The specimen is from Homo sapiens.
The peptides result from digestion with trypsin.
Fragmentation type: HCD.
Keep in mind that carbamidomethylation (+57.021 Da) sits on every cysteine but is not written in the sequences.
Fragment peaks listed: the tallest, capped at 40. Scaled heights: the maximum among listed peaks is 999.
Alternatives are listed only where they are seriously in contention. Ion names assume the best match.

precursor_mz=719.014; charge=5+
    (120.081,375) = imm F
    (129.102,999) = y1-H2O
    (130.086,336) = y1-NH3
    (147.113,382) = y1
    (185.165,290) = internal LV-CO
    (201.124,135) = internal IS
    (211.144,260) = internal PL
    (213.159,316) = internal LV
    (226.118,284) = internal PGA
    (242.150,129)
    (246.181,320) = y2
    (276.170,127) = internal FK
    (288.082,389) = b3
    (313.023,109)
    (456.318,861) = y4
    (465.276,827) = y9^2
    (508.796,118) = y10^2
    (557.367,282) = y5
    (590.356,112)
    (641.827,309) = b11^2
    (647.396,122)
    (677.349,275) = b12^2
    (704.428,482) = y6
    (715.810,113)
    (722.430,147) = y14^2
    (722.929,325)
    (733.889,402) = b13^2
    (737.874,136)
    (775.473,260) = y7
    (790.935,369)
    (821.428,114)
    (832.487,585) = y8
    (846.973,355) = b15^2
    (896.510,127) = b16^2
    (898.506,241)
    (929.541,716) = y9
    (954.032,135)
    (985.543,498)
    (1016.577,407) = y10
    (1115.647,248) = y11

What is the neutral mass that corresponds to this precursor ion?
The calculation (m/z − 1.00728) × 5 returns 3590.034 Da.

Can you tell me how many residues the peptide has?
Residues: 33.

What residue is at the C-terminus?
That is lysine (K).

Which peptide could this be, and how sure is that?
DGDFKNLKNLHALILVNNKISKVSPGAFTPLVK
How sure: firm
Lower-ranked matches: none close

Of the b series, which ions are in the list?
b3, b11, b12, b13, b15 and b16.

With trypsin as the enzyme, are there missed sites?
Number missed: 4, directly after K5, K8, K19 and K22.

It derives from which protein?
Decorin (DCN, P07585), residues 98 to 130.